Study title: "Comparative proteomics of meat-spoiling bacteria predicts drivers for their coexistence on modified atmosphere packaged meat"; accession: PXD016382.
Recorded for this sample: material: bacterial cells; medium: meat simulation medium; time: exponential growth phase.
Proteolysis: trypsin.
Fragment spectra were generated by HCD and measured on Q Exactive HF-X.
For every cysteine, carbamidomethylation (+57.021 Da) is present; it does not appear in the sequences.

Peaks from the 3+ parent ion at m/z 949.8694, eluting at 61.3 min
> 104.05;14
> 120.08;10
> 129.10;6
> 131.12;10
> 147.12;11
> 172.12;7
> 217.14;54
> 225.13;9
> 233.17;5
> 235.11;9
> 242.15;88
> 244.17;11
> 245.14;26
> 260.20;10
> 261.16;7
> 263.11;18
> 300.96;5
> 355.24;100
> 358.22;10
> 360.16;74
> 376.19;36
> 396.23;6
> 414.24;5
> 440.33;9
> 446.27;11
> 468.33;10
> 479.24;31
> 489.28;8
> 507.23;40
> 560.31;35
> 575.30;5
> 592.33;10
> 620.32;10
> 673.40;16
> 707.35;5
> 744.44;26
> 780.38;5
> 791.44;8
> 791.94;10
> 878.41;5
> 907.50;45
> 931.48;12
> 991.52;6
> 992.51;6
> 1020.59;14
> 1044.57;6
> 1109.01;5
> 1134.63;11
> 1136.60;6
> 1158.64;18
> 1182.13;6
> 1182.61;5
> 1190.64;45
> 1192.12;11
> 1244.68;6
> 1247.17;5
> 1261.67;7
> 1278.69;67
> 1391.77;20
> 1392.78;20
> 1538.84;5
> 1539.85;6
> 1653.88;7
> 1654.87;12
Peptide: LQLIPSGIFYDDKLSIIGNGM[Oxidation]VVNPK [90%]
Mods: oxidation on M21 | Calculated monoisotopic mass: 2846.5252 Da | Bonds covered: 9 of 25 | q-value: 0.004 | Protein: Adenylosuccinate synthetase (purA, A0A1D2LGJ9) | Protein positions: 52-77 | Protein's organism: Brochothrix thermosphacta | Neutral mass: 2846.586 Da | Residues the ladder does not order: L1-Q2, P5-L14, S15-I16, G18-V23
Assigned peaks: 104.05 immonium M; 120.08 immonium F; 129.10 y1-H2O; 147.12 y1; 225.13 b2-NH3; 242.15 b2; 244.17 y2; 355.24 b3; 358.22 y3; 440.33 a4; 468.33 b4; 791.94 y15-H2O++; 931.48 y9; 1044.57 y10; 1182.13 y22-NH3++; 1190.64 y22++; 1244.68 y12; 1247.17 y23++
Likely interfering peptide: MIDFLSGNIYAINGEIK, charge 2, m/z 949.50; its peaks: 245.14 b2; 260.20 y2; 360.16 b3; 446.27 y4; 507.23 b4; 560.31 y5; 620.32 b5; 673.40 y6; 707.35 b6; 744.44 y7; 878.41 b8; 907.50 y8; 1020.59 y9; 1134.63 y10; 1278.69 y12; 1391.77 y13; 1538.84 y14; 1653.88 y15